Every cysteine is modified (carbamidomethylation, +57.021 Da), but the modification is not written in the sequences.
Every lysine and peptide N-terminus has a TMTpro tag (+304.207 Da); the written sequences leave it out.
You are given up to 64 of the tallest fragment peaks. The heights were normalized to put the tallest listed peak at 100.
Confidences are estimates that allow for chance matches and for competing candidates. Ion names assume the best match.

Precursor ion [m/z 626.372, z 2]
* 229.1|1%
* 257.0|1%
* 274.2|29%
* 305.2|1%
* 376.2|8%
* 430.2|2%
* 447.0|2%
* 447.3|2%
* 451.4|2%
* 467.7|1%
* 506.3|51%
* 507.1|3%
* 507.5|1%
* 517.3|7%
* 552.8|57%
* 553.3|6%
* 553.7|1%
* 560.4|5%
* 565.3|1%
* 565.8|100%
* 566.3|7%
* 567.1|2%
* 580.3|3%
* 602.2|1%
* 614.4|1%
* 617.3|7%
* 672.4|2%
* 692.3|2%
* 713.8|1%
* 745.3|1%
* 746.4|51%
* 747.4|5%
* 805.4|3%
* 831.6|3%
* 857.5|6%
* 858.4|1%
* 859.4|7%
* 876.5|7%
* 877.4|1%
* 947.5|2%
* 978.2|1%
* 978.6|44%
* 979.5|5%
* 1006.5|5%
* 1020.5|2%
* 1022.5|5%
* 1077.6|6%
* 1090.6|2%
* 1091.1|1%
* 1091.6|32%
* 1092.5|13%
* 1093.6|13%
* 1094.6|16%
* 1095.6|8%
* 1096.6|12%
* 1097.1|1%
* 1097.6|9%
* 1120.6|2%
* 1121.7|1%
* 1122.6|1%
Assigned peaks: 506.3 [y4], 692.3 [y6], 805.4 [y7], 876.5 [y8], 376.2 [b1], 447.3 [b2], 560.4 [b3], 746.4 [b5], 1006.5 [b7], 1077.6 [b8], 831.6 [a6], 617.3 [precursor-18^2], 507.1 [y4+i], 747.4 [b5+i], 877.4 [y8+i]
Top hit: AALADLFAR
Estimated confidence: almost certain
Molecular formula: C51[13C]7H95N13[15N]2O15
Calculated mass: 1250.7308 Da
Bonds covered: 6 of 8
Source protein: Malonyl CoA-acyl carrier protein transacylase (KY5_7334, A0A291QLB3)
Taxon: Streptomyces formicae
Precursor neutral mass: 1250.729 Da

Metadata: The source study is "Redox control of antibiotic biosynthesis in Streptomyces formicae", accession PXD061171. Species sampled: Streptomyces formicae. Recorded for this sample: material: whole-cell biomass; medium: SFM agar; time: 5 days growth. Protease: trypsin. Fragmentation was carried out by CID, with Orbitrap Eclipse as the instrument. Fragment tolerance: 0.5 m/z.